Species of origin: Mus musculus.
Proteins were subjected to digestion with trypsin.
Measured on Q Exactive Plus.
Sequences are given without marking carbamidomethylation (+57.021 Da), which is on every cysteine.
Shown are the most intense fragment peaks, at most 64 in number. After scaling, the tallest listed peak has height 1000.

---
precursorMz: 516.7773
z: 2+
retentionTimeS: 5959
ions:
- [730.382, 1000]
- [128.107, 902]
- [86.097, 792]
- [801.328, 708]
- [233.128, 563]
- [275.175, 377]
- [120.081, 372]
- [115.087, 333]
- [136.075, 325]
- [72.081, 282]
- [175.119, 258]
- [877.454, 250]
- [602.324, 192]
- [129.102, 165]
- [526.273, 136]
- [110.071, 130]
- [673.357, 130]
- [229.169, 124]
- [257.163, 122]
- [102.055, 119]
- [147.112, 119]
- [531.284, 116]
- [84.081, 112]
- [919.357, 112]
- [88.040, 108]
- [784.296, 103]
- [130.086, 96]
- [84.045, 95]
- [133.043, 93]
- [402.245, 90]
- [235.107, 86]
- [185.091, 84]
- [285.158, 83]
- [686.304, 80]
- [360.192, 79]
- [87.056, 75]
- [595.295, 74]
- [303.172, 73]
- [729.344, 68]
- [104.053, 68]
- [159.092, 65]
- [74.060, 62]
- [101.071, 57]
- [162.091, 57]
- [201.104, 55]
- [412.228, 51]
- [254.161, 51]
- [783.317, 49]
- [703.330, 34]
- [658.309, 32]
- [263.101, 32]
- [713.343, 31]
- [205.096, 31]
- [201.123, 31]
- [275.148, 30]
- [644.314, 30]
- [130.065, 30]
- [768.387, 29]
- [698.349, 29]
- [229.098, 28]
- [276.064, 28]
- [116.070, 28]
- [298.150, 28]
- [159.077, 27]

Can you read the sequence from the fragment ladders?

The precursor is at m/z 516.7773, its charge is 2+, and its neutral mass is 1031.540 Da.

y series, read from the C-terminus, beginning at water plus a proton (19.018):
y1 175.119: +156.101 = R
y3 402.245: +227.126 = a mass that would fit A + R, or L/I + N, or Q + V
y4 531.284: +129.039 = E
y5 602.324: +71.040 = A
y6 673.357: +71.033 = A
y8 877.454: +204.097 = a mass that would fit F + G
MH+ minus the last y ion: 155.09 = L/I with the terminal +42.01

Reading the b ions from the N-terminus, with a proton (1.007) as the start:
b? 303.172: +302.165 = an unassigned stretch
b? 360.192: +57.020 = G
b? 730.382: +370.190 = an unassigned stretch
From the final b ion to the full peptide (MH+, water subtracted): 284.15 = a mass that would fit Q + R

The complement of y 877.454 lies 147.07 from b 303.172: F
The complement of y 402.245 lies 99.07 from b 730.382: V
The complement of y 175.119 lies 128.05 from b 730.382: Q

The spectrum is assigned to (+42.01)-LFGAAEVQR, calculated mass 1031.540 Da. These steps cannot tell L from I.

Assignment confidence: 0.85
Ion assignments:
ion	m/z
imm(V)	72.081
imm(E-18)	84.045
imm(L/I)	86.097
imm(Q)	101.071
imm(E)	102.055
imm(F)	120.081
a1	128.107
y1	175.119
int(FG)	205.096
a2	275.175
b2-18	285.158
b2	303.172
b3	360.192
y3	402.245
y4	531.284
y5	602.324
y6	673.357
b7	730.382
y8	877.454